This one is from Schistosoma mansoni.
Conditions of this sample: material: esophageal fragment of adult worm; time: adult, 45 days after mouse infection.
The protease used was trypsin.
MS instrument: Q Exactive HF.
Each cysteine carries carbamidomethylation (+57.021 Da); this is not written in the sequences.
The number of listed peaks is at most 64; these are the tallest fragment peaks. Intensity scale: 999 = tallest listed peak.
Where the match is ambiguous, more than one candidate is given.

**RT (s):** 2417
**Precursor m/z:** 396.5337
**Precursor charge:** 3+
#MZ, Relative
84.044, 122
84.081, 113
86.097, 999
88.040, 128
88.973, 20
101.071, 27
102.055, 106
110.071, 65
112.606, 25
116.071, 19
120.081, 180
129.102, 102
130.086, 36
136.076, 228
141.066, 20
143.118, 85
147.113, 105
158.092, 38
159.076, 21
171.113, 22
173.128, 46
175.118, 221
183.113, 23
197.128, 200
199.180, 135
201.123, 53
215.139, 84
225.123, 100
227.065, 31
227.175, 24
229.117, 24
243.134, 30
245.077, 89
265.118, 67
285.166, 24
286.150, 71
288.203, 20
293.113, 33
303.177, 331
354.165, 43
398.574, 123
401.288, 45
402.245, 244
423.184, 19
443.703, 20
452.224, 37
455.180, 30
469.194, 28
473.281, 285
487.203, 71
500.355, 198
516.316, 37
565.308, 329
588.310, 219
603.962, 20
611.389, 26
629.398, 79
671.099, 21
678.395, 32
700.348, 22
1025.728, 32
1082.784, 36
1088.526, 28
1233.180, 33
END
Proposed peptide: ELEDIDAVQR
Match probability: 99%
Chemical formula: C49H82N14O20
Precursor mass error: -3.1 ppm
Explained intensity: 57%
Bonds covered: 7 of 9
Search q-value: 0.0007
From protein: Spectrin alpha chain (A0A5K4F8H0)
Residues: 1175-1184
Precursor neutral mass: 1186.579 Da
Order not shown by the fragments: E1-L2, E3-D4
Annotation:
| m/z | ion |
|---|---|
| 175.12 | y_1 +R |
| 303.18 | y_2 +Q |
| 402.25 | y_3 +V |
| 473.28 | y_4 +A |
| 588.31 | y_5 +D |
| 243.13 | b_2 +EL |
| 487.20 | b_4 +ED |
| 158.09 | y_1-17 |
| 285.17 | y_2-18 |
| 286.15 | y_2-17 |
| 225.12 | b_2-18 |
| 354.17 | b_3-18 |
| 469.19 | b_4-18 |
| 102.06 | a_1 |
| 215.14 | a_2 |
| 143.12 | int AV-28 |
| 171.11 | int AV |
| 201.12 | int DI-28 |
| 227.07 | int ED-18 |
| 229.12 | int DI |
| 245.08 | int ED |
| 84.04 | immonium E-18 |
| 86.10 | immonium L/I |
| 88.04 | immonium D |
| 101.07 | immonium Q |